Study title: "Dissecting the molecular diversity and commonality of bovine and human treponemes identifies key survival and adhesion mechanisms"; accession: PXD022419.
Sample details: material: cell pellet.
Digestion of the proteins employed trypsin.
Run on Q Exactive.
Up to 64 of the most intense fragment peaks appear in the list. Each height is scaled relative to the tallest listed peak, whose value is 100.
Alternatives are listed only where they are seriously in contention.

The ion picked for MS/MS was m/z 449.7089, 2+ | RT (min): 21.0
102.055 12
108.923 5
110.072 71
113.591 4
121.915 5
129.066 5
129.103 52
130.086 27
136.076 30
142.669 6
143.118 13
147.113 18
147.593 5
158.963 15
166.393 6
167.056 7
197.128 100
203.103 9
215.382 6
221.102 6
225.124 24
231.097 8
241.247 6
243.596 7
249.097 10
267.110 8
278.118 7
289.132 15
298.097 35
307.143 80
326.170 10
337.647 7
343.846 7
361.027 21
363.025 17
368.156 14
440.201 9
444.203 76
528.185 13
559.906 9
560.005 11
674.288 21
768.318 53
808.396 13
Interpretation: [Gln->pyro-Glu]-QLTEHC[Carbamidomethyl]K
Certainty: 99%
Modified residues: cyclisation to pyroglutamate on the N-terminus and carbamidomethylation on C6 | Formula: C37H59N11O13S | Theoretical neutral mass: 897.4015 Da | Error: +2.0 ppm | Matched intensity: 70% | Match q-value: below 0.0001 | Observed mass: 897.403 Da | Order taken from the database: Q1-L2
Annotation:
m/z 102.055: immonium E
m/z 110.072: immonium H
m/z 129.103: y1-H2O
m/z 130.086: y1-NH3
m/z 147.113: y1
m/z 197.128: a2
m/z 203.103: internal TE-CO
m/z 225.124: b2
m/z 231.097: internal TE
m/z 249.097: internal EH-H2O
m/z 267.110: internal EH
m/z 278.118: y4-H2O 2+
m/z 289.132: y2-H2O
m/z 298.097: internal HC[Carbamidomethyl]
m/z 307.143: y2
m/z 326.170: b3
m/z 337.647: y5 2+
m/z 368.156: internal TEH
m/z 444.203: y3
m/z 528.185: internal TEHC[Carbamidomethyl]
m/z 674.288: y5